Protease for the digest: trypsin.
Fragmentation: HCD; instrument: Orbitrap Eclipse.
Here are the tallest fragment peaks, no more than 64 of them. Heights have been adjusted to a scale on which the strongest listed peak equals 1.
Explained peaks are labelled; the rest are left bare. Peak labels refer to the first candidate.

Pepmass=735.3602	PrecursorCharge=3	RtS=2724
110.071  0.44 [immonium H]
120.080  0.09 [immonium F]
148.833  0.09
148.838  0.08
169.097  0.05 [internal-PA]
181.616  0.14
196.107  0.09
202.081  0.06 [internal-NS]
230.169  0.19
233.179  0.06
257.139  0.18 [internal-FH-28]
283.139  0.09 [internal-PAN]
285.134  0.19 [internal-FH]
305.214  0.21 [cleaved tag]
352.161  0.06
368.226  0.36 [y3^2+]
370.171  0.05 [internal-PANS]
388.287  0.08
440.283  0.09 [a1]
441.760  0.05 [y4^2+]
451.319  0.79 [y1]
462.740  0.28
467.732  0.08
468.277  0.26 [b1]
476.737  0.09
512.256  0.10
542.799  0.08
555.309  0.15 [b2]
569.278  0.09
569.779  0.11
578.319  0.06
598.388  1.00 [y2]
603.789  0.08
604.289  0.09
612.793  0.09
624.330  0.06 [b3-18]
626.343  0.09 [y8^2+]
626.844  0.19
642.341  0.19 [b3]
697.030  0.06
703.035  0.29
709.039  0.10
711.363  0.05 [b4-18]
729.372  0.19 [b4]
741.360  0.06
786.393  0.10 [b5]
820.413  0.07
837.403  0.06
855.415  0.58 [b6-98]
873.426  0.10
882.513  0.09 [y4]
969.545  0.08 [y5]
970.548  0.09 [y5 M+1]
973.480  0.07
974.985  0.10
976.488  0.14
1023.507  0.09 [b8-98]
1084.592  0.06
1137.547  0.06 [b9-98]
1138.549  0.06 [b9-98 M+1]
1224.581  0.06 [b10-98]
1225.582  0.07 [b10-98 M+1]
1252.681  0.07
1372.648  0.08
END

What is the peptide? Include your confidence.
[TMTpro]-YSSSGS[Phospho]PANSFHFK[TMTpro]
Probability correct: 99%

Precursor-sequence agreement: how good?
The expected m/z is 735.3605, making the error -0.4 ppm.

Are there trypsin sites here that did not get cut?
No, none.

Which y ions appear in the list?
y1, y2, y3, y4, y5 and y8.